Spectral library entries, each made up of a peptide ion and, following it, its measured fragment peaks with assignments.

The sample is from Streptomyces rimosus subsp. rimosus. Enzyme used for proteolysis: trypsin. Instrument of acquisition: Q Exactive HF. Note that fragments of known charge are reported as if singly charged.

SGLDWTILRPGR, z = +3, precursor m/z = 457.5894
99.045 2
110.072 6
117.055 2
117.066 2 a2
120.081 4
129.103 4
141.102 2
143.118 2
145.061 2 b2
159.092 3 Imm-W
173.092 2
175.120 13 y1
185.166 2
191.087 5
199.181 3
201.123 3
213.160 2
215.140 2
227.176 2
229.120 3
243.088 12
243.135 3
246.157 11
257.161 3
271.177 2
329.190 3
341.124 5
359.136 53
377.148 6
396.096 7
406.762 3 y7++
414.108 15
421.092 7
439.103 100
440.216 2
441.285 3
688.397 4
998.592 13 y8
1113.624 14 y9
1226.704 3 y10
How sure: 0.99

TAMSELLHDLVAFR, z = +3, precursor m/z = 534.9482
120.081 19 Imm-F
127.087 9
129.102 6
136.076 11
145.098 75 a2
147.112 6
154.098 17
157.133 5
169.133 8
173.092 35 b2
175.119 19 y1
182.093 26
183.149 5
185.128 6
185.164 5
191.081 7
197.130 8
211.146 8
217.082 11 internal SE
243.134 5 internal EL
281.161 7
330.112 9 internal MSE-H2O
330.168 10 internal SEL
348.125 10 internal MSE
393.225 5 y3
461.207 5 internal MSEL
492.293 7 y4
599.382 14
605.381 18 y5
715.874 8 y12++
720.406 36 y6
790.410 15
851.466 6
857.466 100 y7
870.357 8
889.475 20
970.549 27 y8
1070.561 52
1299.708 24 y11
1431.758 13
How sure: 0.99

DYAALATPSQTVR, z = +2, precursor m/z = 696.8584
101.072 10 Imm-Q
110.072 18
120.081 8
126.056 7
129.103 18
136.076 14 Imm-Y
147.113 7
175.119 28 y1
185.129 8 internal AL
205.065 9
251.103 45 a2
256.167 7 internal AAL
279.098 58 b2
300.155 11
306.146 8 internal YAA
334.105 8
350.135 79 b3
421.172 42 b4
534.256 7 b5
572.317 18 y5-H2O
597.294 8
616.295 15
662.306 9
678.339 14
687.379 81 y6
744.401 11
788.427 59 y7
841.449 19 y8-H2O
844.418 12
859.464 100 y8
863.421 7
934.469 9
945.464 24
954.510 28
972.548 47 y9
1043.586 27 y10
1051.556 84
1114.622 8 y11
1148.609 34
1392.688 73
How sure: 0.99

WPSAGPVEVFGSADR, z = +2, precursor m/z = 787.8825
110.072 30
120.081 25 Imm-F
129.103 17
130.066 23
136.075 41
147.113 17
159.091 65 Imm-W
170.061 45
175.120 60 y1
185.093 15 internal PS
199.109 14
199.181 16
227.103 25
230.114 23
239.119 14
283.141 20
301.152 16
336.134 15
356.146 17
371.172 19 b3
471.238 13
484.205 22
505.239 21 y5
583.273 21
652.305 40 y6
699.381 56
751.374 41 y7
766.460 97
880.415 40 y8
956.488 18
979.494 13 y9
1007.478 13
1076.538 81 y10
1097.527 22
1122.633 14
1133.563 89 y11
1204.597 57 y12
1291.631 69 y13
1348.724 23
1388.683 100 y14
How sure: 0.99